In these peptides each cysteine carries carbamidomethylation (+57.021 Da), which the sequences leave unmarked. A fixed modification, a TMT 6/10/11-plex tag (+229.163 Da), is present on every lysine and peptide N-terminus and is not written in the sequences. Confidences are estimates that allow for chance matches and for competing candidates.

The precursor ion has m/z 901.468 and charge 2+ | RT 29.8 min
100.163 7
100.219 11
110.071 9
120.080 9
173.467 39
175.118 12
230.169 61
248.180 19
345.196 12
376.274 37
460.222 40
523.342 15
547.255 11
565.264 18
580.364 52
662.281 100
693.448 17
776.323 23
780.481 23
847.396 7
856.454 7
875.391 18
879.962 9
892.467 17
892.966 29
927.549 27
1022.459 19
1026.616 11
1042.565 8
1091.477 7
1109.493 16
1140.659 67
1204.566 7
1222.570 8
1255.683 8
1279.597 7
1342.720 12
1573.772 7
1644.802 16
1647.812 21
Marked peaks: 120.080 [immonium F], 230.169 [cleaved tag], 345.196 [b1], 376.274 [y1], 460.222 [b2], 523.342 [y2], 547.255 [b3], 580.364 [y3], 662.281 [b4], 693.448 [y4], 776.323 [b5], 780.481 [y5], 847.396 [a6], 875.391 [b6], 892.467 [precursor-H2O++], 892.966 [precursor-H2O++ isotope], 927.549 [y6], 1022.459 [b7], 1026.616 [y7], 1091.477 [b8-H2O], 1109.493 [b8], 1140.659 [y8], 1204.566 [b9-H2O], 1222.570 [b9], 1255.683 [y9], 1279.597 [b10], 1342.720 [y10]
Peptide: DDSN[+0.9840]NVFSIGFK [0.99]
Formula: C75[13C]8H126N16[15N]2O26
Calculated monoisotopic mass: 1800.9300 Da
Bonds covered: 11 of 11
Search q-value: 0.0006
Organism: Chaetomium thermophilum
Measured neutral mass: 1800.921 Da

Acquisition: Sample from Thermochaetoides thermophila. The study asks how the thermophilic fungus Chaetomium thermophilum adapts to high temperature. Mycelia grown for 3 days at the minimum, optimum and maximum growth temperatures (30, 50 and 55 °C) were compared by TMT-labelled quantitative proteomics and HILIC-enriched N-glycoproteomics. Sample details: strain: CGMCC 3.17990; material: mycelium; medium: CCM medium; time: 3 days growth; temperature: 30, 50 and 55 °C mixed in one TMT set; fraction: 14. Protease for the digest: trypsin. The mass spectrometer used was Q Exactive Plus, with HCD as the fragmentation method.